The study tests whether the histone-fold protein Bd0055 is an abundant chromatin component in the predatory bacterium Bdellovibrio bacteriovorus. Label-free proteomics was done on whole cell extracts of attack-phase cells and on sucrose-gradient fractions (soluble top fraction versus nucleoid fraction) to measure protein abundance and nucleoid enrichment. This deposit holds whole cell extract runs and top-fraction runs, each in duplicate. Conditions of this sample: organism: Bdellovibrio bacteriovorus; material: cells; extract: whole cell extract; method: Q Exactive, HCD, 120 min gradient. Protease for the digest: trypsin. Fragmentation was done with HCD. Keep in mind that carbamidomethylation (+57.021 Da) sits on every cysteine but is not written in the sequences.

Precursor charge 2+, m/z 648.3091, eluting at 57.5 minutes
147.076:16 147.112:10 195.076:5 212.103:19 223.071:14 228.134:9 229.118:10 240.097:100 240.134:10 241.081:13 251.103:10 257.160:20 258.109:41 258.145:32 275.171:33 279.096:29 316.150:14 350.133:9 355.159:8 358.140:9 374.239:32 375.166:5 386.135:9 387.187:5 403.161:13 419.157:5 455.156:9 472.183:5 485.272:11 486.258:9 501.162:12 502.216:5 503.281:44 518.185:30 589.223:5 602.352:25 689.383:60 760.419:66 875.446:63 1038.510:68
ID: EQYDASVEVQK - confident
Theoretical neutral mass: 1294.6041 Da
Taxon: Bdellovibrio bacteriovorus
Neutral mass: 1294.604 Da
Peak annotations: 240.097 (b2-H2O), 1038.510 (y9), 760.419 (y7), 875.446 (y8), 689.383 (y6), 503.281 (y4), 258.109 (b2), 275.171 (y2), 374.239 (y3), 258.145 (y2-NH3), 518.185 (b4-H2O), 279.096 (internal YD), 602.352 (y5), 257.160 (y2-H2O), 316.150 (internal SVE), 241.081 (b2-NH3), 403.161 (b3-H2O), 485.272 (y4-H2O), 229.118 (internal VE), 251.103 (internal YD-CO), 147.112 (y1), 486.258 (y4-NH3), 350.133 (internal YDA), 228.134 (internal VQ), 387.187 (internal ASVE), 589.223 (b5-H2O)